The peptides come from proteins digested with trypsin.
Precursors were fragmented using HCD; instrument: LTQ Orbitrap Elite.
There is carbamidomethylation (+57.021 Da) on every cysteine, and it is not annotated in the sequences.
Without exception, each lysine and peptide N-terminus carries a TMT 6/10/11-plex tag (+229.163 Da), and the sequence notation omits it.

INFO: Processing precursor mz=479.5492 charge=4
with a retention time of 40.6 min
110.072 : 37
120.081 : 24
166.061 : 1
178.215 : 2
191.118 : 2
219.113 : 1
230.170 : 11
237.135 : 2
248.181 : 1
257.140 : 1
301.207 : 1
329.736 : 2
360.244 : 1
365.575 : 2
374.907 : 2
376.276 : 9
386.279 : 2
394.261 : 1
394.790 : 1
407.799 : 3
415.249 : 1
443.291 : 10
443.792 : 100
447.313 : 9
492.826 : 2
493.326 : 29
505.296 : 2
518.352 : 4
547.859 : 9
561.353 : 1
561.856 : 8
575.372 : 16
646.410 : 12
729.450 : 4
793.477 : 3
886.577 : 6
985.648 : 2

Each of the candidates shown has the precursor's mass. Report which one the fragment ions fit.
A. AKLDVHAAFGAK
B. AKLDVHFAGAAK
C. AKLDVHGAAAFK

B fits best.

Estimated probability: 99%
Fragment annotation:
- b4(2+), 443.792
- immonium H, 110.072
- b5(2+), 493.326
- immonium F, 120.081
- y4, 575.372
- y5, 646.410
- whole tag, 230.170
- y1, 376.276
- y2, 447.313
- b6(2+), 561.856
- b4, 886.577
- y3, 518.352
- y6, 793.477
- b3(2+), 386.279
- internal-FA-28, 191.118
- b5, 985.648
- b2(2+), 329.736
- b6(3+), 374.907
- internal-VH, 237.135
- internal-FA, 219.113
- b1, 301.207